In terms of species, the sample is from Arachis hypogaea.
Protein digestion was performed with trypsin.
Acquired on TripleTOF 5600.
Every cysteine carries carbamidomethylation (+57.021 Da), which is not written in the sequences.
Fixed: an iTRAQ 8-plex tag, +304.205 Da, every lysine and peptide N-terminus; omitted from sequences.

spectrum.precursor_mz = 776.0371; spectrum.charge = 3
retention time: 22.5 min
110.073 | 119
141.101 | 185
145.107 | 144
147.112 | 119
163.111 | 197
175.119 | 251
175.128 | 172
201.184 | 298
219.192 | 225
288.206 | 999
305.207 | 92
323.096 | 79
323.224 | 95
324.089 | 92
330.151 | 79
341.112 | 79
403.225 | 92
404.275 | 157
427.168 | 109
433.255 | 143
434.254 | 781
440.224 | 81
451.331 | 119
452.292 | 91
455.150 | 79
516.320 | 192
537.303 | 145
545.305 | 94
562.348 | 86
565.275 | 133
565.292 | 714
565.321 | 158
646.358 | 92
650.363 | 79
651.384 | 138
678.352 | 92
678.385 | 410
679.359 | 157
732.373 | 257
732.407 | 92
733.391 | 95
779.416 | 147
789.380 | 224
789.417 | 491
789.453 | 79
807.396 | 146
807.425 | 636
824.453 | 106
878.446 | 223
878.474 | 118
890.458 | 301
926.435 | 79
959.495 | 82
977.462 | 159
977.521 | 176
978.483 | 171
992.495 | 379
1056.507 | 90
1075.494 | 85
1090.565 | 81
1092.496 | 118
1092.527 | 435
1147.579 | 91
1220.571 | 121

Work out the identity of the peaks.
175.119 y1 +R, 288.206 y2 +L, 403.225 y3 +D, 516.320 y4 +L, 789.417 y7 +GSE, 890.458 y8 +T, 1092.527 y10 +DS, 1220.571 y11 +Q, 434.254 b1 +E, 565.292 b2 +M, 678.385 b3 +L, 807.425 b4 +E, 878.446 b5 +A, 992.495 b6 +N, 959.495 y9-H2O, 1075.494 y10-NH3, 537.303 a2

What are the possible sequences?
EMLEANNQDSTGSELDLR (confidence 0.99)

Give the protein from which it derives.
Poly [ADP-ribose] polymerase (Ahy_B06g079884, A0A444YGG5), residues 293 to 310; it is shared, with other genes numbering 1.

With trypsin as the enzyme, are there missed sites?
None.

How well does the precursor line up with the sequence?
Calculated m/z 776.0427 implies an error of -7.2 ppm.